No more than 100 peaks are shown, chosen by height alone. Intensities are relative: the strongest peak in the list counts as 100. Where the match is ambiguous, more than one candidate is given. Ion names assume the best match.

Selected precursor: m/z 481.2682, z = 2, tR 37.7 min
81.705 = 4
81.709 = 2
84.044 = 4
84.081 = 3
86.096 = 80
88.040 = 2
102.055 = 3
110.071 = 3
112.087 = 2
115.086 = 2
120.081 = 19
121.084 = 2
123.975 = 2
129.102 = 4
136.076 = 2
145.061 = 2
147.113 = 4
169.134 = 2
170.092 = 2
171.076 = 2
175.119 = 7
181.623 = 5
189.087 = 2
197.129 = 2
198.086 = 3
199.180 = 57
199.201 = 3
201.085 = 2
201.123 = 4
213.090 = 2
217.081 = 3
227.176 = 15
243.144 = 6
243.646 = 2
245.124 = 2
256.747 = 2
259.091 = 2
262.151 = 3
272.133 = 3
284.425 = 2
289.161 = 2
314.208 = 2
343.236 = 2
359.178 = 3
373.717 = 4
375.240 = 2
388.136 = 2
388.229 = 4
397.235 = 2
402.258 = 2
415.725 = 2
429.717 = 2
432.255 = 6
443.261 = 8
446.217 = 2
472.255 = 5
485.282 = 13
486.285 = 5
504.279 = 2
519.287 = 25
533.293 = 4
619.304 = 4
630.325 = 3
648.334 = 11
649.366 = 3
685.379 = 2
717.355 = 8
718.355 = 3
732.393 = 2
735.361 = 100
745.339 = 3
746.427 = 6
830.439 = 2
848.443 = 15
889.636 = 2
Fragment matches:
  735.361 y7
  86.096 Imm-L/I
  199.180 a2
  519.287 y5
  227.176 b2
  848.443 y8
  648.334 y6
  717.355 y7-H2O
  175.119 y1
  432.255 y4
  472.255 precursor-H2O^2
  84.044 Imm-E-H2O
  201.123 internal LS
  102.055 Imm-E
  217.081 internal SE
  262.151 y2
  359.178 y7-H2O^2
  630.325 y6-H2O
  718.355 y7-H2O 13C
  415.725 y8-H2O^2
  112.087 Imm-R-NH3
  189.087 internal SE-CO
  375.240 y3
  830.439 y8-H2O
  245.124 y2-NH3
  314.208 b3
  145.061 internal SG
Sequence: LLSESGLSR
Estimated confidence: 0.99
Formula: C40H72N12O15
Error: -2.2 ppm
Intensity explained: 70%
Bond coverage: 8 of 8
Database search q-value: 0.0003
Order not fixed by the main ion series: none

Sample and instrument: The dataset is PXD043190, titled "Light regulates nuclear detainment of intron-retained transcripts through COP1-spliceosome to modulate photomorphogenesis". Sample: Arabidopsis thaliana. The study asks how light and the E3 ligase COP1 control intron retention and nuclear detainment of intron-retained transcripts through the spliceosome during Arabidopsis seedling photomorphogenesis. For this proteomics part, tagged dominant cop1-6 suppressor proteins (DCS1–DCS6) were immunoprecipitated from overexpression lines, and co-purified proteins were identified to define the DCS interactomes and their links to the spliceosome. Recorded for this sample: genotype: DCS2 overexpression (YFP tag); treatment: immunoprecipitation bait DCS2 (YFP tag). Protease for the digest: trypsin. Fragmentation by HCD; spectra measured on Orbitrap Fusion.